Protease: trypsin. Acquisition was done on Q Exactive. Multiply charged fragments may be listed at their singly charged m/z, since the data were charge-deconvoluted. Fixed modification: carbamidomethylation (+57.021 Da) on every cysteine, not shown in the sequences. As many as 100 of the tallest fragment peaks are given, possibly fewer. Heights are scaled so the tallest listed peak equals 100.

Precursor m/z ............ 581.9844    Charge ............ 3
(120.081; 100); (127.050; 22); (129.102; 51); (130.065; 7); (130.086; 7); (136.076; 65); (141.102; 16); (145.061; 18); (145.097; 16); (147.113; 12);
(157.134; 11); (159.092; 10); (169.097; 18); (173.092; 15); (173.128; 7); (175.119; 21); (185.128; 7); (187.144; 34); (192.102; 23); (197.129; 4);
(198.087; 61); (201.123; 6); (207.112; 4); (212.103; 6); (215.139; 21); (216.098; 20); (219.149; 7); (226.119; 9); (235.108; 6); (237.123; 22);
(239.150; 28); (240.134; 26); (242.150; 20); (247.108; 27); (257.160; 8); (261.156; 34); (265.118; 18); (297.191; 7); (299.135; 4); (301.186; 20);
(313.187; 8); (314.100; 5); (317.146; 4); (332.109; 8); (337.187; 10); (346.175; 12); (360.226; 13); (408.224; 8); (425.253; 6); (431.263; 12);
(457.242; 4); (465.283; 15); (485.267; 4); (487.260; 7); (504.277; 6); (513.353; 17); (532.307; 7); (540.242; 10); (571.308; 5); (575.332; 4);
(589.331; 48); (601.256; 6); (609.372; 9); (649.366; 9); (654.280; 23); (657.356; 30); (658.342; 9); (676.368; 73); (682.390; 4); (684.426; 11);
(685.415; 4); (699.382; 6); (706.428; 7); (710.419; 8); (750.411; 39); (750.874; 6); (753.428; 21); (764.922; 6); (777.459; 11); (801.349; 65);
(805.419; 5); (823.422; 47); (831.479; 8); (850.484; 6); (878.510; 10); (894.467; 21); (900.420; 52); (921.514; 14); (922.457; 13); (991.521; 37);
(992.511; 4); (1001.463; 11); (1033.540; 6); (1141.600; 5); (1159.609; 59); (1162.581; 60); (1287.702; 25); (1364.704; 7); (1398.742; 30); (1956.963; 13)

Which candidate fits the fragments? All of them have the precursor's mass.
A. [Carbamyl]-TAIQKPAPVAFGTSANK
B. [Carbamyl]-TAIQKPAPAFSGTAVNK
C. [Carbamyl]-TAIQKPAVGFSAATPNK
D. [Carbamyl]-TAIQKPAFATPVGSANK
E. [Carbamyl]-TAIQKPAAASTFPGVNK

B = [Carbamyl]-TAIQKPAPAFSGTAVNK. In terms of matched b and y ions, the counts are 13 for A, 21 for B, 11 for C, 11 for D and 12 for E.

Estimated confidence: probable, 90%
Peaks accounted for: F immonium 120.081; y1-H2O 129.102; y1-NH3 130.086; int(PA-CO) 141.102; b1 145.061; int(TA-CO) 145.097; y1 147.113; int(AI-CO) 157.134; int(PA) 169.097; int(TA) 173.092; int(AI) 185.128; b2-H2O 198.087; int(FS-CO) 207.112; b2 216.098; int(FS) 235.108; int(APA) 240.134; int(IQ) 242.150; int(QK) 257.160; y2 261.156; int(KPA) 297.191; a3 301.186; int(AIQ) 313.187; int(SGTA) 317.146; int(PAPA) 337.187; y3 360.226; int(QKPA) 425.253; y4 431.263; b4 457.242; y10-H2O 2+ 487.260; y5 532.307; y12-H2O 2+ 571.308; y6 589.331; b13 2+ 657.356; y7-H2O 658.342; y7 676.368; b6 682.390; y14-H2O 2+ 699.382; b7 753.428; y15 2+ 764.922; y8-H2O 805.419; y8 823.422; b8 850.484; y9 894.467; b9 921.514; y10 991.521; y12-H2O 1141.600; y12 1159.609; y13 1287.702; y14-NH3 1398.742